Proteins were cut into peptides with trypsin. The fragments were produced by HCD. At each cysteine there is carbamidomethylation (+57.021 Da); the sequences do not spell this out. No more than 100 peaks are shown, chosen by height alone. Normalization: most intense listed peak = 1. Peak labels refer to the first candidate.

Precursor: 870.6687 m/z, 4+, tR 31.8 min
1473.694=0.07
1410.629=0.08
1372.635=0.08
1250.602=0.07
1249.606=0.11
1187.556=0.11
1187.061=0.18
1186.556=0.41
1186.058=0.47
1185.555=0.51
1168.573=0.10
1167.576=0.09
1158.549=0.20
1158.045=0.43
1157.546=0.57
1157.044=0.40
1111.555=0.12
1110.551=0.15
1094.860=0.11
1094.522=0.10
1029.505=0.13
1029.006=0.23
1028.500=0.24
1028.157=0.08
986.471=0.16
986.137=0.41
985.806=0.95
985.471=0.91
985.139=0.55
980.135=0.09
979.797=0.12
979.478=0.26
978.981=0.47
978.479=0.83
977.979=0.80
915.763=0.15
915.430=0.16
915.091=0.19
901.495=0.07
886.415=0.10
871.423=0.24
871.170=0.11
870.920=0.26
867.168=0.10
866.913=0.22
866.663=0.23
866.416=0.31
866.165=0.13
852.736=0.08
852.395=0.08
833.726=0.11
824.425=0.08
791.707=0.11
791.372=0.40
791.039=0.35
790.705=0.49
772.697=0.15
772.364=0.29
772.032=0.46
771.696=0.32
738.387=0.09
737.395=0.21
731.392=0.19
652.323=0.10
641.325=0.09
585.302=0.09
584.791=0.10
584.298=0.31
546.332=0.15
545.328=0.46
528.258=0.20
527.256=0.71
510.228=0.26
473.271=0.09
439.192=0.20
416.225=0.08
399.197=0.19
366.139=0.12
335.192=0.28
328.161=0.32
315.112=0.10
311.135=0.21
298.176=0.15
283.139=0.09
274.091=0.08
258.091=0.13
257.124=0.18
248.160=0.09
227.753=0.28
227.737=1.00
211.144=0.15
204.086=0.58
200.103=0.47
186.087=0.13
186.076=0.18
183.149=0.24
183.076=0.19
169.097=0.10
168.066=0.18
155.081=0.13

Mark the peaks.
248.160 (y2 +TK) | 335.192 (y3 +S) | 545.328 (y5 +PI) | 731.392 (y7 +GE) | 901.495 (y9 +GL) | 1249.606 (y12 +CST) | 1473.694 (y14 +SH) | 977.979 (y19(2+)) | 652.323 (y19(3+)) | 1028.500 (y20(2+) +T) | 1157.044 (y22(2+) +PC) | 771.696 (y22(3+)) | 1185.555 (y23(2+) +G) | 790.705 (y23(3+)) | 852.395 (y25(3+) +GQ) | 915.091 (y27(3+) +ST) | 985.139 (y29(3+) +PL) | 200.103 (b2 +AQ) | 257.124 (b3 +G) | 328.161 (b4 +A) | 399.197 (b5 +A) | 527.256 (b6 +Q) | 737.395 (b8 +PL) | 824.425 (b9 +S) | 1110.551 (b12 +TGQ) | 1167.576 (b13 +G) | 183.076 (b2-NH3) | 311.135 (b4-NH3) | 510.228 (b6-NH3) | 866.165 (p-H2O(4+)) | 866.416 (p-NH3(4+)) | 155.081 (internal GP) | 169.097 (internal PA) | 183.149 (internal PL-CO) | 186.087 (internal QG) | 211.144 (internal PL) | 258.091 (internal PC) | 283.139 (internal QGP) | 298.176 (internal PLS) | 315.112 (internal GPC) | 528.258 (b6 iso1) | 546.332 (y5 iso1) | 772.032 (y22(3+) iso1) | 772.364 (y22(3+) iso2) | 772.697 (y22(3+) iso3) | 791.039 (y23(3+) iso1) | 791.372 (y23(3+) iso2) | 791.707 (y23(3+) iso3) | 852.736 (y25(3+) iso1) | 866.663 (p-NH3(4+) iso1) | 866.913 (p-NH3(4+) iso2) | 867.168 (p-NH3(4+) iso3) | 915.430 (y27(3+) iso1) | 915.763 (y27(3+) iso2) | 978.479 (y19(2+) iso1) | 978.981 (y19(2+) iso2) | 979.478 (y19(2+) iso3) | 985.471 (y29(3+) iso1) | 985.806 (y29(3+) iso2) | 986.137 (y29(3+) iso3) | 1029.006 (y20(2+) iso1) | 1029.505 (y20(2+) iso2) | 1111.555 (b12 iso1) | 1157.546 (y22(2+) iso1) | 1158.045 (y22(2+) iso2) | 1158.549 (y22(2+) iso3) | 1168.573 (b13 iso1) | 1186.058 (y23(2+) iso1) | 1186.556 (y23(2+) iso2) | 1187.061 (y23(2+) iso3) | 1250.602 (y12 iso1)

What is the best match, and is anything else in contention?
AQGAAQPLSTGQGPCTPALEASHCSTGLGEPISTK (near certain, 99%)

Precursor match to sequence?
Theoretical m/z 870.6687; mass error 0.0 ppm.